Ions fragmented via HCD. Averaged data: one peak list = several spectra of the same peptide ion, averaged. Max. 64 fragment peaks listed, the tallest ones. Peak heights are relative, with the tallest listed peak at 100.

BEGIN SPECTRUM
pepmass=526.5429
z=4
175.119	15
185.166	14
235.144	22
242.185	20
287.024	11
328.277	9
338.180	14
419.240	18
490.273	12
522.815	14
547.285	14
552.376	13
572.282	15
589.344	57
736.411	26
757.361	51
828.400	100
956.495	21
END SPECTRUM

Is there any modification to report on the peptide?
No, none to report.

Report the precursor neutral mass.
First m/z − 1.00728, then × 4: 2102.142 Da.

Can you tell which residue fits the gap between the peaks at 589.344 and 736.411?
The difference is 147.067, which corresponds to phenylalanine (F), residue mass 147.068.

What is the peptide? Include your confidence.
{"VYRVAFQAVIKAGQYAYR": "firm"}

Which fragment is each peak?
175.119	y1
235.144	a2
242.185	int(IK)
338.180	y2
419.240	b3
490.273	int(YRVA)
572.282	y4
589.344	b5
736.411	b6
757.361	y6
828.400	y7
956.495	y8

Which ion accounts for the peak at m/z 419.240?
It is b3 at m/z 419.240: the first 3 residues (VYR), charge 1+.